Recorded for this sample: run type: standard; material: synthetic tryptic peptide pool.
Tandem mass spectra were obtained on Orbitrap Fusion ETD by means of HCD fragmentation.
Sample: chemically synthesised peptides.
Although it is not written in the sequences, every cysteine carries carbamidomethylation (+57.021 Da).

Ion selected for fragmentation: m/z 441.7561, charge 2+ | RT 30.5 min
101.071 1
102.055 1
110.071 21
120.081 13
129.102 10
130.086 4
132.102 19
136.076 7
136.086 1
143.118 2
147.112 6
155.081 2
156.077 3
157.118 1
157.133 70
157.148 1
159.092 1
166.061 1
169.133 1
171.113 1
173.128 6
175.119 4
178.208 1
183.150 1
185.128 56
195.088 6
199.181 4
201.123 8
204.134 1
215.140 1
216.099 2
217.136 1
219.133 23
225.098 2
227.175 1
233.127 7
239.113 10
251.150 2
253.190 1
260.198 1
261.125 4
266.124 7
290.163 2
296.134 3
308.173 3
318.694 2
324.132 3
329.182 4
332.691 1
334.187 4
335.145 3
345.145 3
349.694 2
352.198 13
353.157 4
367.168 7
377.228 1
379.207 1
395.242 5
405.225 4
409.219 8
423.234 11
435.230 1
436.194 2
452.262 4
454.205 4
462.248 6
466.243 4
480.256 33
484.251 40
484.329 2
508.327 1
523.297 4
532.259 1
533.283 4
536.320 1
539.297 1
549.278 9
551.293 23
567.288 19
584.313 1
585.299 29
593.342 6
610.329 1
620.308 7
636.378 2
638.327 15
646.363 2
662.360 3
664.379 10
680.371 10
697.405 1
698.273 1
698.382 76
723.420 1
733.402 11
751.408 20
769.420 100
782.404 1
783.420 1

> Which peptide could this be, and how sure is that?
IALTHGASL 0.99

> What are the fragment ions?
132.102 y1
219.133 y2
484.251 y5
585.299 y6
698.382 y7
349.694 y7++
769.420 y8
185.128 b2
536.320 b5
593.342 b6
664.379 b7
332.691 b7++
751.408 b8
201.123 y2-H2O
329.182 y4-H2O
466.243 y5-H2O
567.288 y6-H2O
680.371 y7-H2O
646.363 b7-H2O
733.402 b8-H2O
157.133 a2
508.327 a5
636.378 a7
723.420 a8
195.088 internal-HG
215.140 internal-LT
216.099 internal-GAS
239.113 internal-TH
266.124 internal-HGA
296.134 internal-THG
334.187 internal-LTH-H2O
352.198 internal-LTH
353.157 internal-HGAS
367.168 internal-THGA
409.219 internal-LTHG
423.234 internal-ALTH
110.071 immonium H

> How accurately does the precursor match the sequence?
The calculated m/z is 441.7558, so the error is +0.7 ppm.

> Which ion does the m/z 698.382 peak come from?
Assignment for m/z 698.382: y7, i.e. the last 7 residues (LTHGASL), charge 1+.

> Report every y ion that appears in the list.
y1, y2, y5, y6, y7 and y8.

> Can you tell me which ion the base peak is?
Ion: y8. m/z: 769.420. Corresponds to the last 8 residues (ALTHGASL), charge 1+.